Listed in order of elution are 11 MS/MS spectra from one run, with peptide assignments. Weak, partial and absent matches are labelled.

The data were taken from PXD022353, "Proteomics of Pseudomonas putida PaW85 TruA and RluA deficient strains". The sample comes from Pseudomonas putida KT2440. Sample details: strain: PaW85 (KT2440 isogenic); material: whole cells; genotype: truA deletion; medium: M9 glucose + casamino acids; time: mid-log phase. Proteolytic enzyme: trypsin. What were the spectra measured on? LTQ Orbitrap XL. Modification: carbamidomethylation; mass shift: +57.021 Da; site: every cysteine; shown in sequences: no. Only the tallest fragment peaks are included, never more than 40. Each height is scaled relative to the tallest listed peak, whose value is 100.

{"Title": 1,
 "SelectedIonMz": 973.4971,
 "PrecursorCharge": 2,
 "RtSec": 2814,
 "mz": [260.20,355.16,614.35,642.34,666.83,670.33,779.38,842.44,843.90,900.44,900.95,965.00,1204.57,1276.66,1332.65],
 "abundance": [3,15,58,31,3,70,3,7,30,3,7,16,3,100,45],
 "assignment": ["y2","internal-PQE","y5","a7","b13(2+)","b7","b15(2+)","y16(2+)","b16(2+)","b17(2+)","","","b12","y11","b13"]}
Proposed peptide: VYAGAAHPHTAQQPQELK - 0.90
Bonds covered: 7 of 17
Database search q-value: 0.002
Source protein: Large ribosomal subunit protein uL13 (rplM, Q88N97)
Position in protein: 124-141

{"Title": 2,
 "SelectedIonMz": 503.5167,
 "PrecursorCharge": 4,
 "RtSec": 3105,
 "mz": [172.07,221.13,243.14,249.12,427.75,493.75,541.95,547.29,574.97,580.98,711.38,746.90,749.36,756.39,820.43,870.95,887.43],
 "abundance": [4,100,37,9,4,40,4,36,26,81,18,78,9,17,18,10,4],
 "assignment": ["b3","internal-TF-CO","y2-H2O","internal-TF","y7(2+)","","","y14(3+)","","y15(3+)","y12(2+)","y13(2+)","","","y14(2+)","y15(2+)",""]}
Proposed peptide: GGGVTFAARPQDHSQKLNK - 0.90
Bonds covered: 6 of 18
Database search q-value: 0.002
Source protein: Large ribosomal subunit protein uL4 (rplD, Q88QN4)
Position in protein: 79-97

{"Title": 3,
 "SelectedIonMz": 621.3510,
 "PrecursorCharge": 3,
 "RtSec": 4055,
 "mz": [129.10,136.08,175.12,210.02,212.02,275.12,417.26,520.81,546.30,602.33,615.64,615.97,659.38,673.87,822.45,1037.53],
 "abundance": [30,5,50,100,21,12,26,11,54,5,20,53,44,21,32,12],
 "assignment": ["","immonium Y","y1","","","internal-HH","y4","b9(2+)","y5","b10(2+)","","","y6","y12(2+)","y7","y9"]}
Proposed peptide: LKHHPVISQYLEGGKR - 0.90
Bonds covered: 7 of 15
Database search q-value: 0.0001
Source protein: Electron transfer flavoprotein-ubiquinone oxidoreductase (PP_4203, Q88F95)
Position in protein: 292-307

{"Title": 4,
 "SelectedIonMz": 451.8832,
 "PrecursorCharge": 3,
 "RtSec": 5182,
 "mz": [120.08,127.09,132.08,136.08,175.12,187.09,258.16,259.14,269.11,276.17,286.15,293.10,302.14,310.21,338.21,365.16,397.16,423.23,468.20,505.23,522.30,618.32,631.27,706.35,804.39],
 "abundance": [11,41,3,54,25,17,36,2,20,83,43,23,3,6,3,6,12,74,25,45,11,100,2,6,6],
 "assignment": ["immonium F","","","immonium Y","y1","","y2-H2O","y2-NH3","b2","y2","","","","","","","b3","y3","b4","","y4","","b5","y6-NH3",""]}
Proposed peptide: MHQAYSNVFTR - 0.99
Bonds covered: 8 of 10
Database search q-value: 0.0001
Source protein: Proline--tRNA ligase (proS, Q88NK2)
Position in protein: 177-187

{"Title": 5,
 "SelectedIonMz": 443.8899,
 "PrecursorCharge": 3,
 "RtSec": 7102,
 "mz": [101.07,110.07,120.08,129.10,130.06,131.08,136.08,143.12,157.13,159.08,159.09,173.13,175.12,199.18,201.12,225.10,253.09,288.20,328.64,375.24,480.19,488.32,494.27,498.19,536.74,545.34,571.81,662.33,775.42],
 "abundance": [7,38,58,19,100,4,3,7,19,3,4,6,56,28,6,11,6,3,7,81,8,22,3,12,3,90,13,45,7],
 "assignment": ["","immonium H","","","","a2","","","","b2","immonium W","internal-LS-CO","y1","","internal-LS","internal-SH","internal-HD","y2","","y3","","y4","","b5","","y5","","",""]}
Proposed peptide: ASSHDWTGLSLR - 0.99
Bonds covered: 7 of 11
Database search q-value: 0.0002
Source protein: Iron(III) iron ABC transporter, periplasmic iron-binding protein (fbpA, Q88CI5)
Position in protein: 113-124

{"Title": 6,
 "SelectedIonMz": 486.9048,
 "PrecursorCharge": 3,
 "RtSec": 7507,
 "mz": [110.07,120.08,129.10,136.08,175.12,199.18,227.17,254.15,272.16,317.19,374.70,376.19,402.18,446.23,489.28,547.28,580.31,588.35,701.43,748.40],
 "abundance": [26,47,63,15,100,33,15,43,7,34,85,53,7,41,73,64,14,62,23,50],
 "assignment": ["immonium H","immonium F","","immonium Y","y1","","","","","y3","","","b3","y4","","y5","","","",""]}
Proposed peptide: TYHYFSLTEAAR - 0.90
Bonds covered: 5 of 11
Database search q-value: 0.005
Source protein: Aconitate hydratase (acnA-I, Q88L24)
Position in protein: 19-30

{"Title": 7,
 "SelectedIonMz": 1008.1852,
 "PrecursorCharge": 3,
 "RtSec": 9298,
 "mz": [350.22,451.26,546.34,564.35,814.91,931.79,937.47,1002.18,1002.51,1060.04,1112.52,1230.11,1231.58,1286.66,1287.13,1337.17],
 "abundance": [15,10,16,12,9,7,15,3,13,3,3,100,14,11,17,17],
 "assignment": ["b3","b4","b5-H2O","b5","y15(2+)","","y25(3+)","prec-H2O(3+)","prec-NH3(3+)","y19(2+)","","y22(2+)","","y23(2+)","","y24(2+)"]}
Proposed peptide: VLHTLPQDYVIDNQEGVREPLGMSGVR - 0.60

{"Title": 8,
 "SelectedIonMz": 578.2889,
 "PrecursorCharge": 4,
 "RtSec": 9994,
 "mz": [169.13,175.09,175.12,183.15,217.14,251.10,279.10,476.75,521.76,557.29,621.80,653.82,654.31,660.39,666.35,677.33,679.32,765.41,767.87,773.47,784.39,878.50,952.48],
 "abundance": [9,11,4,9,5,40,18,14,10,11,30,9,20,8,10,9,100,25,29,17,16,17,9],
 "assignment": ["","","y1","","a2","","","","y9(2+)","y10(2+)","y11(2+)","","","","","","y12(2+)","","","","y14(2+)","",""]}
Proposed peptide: IMDVLGNPIDEAGPIGEEERR - 0.90
Bonds covered: 6 of 20
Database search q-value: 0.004
Source protein: ATP synthase subunit beta (atpD, Q88BX4)
Position in protein: 86-106

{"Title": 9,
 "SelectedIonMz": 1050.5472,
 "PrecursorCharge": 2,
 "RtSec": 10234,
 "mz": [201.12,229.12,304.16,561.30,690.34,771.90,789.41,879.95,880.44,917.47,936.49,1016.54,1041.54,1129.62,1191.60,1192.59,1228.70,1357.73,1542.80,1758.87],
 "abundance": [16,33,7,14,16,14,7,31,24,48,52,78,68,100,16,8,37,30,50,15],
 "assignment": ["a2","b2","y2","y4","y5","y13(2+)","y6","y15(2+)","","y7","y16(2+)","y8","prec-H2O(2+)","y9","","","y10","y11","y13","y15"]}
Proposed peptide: EVLSEGQEVIVQVEKEER - 0.99
Bonds covered: 12 of 17
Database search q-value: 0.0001
Source protein: Ribonuclease E (rne, Q88LM4)
Position in protein: 90-107

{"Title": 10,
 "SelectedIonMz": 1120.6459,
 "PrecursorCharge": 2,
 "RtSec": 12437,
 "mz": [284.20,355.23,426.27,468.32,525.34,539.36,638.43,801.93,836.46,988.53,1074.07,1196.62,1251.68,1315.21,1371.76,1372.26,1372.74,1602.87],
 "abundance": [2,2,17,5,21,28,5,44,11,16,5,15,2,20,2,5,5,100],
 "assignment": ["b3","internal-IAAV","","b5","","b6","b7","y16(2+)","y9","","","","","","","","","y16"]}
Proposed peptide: AVLIAAVPPLMVQTPGNPGGLPK - 0.60

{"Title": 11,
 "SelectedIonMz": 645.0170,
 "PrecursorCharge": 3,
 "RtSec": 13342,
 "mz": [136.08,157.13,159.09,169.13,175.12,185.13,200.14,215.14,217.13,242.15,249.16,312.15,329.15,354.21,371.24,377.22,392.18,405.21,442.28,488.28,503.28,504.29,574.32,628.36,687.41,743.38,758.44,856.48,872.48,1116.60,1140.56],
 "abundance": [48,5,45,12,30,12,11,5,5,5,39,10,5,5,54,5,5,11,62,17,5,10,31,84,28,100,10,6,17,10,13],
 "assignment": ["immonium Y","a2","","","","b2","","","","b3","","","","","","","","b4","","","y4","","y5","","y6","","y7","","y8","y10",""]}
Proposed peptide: IAGYIVAEPFNALAENLK - 0.99
Bonds covered: 9 of 17
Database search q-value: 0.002
Source protein: Sulfonate ABC transporter, periplasmic sulfonate-binding protein (PP_3636, Q88GT2)
Position in protein: 204-221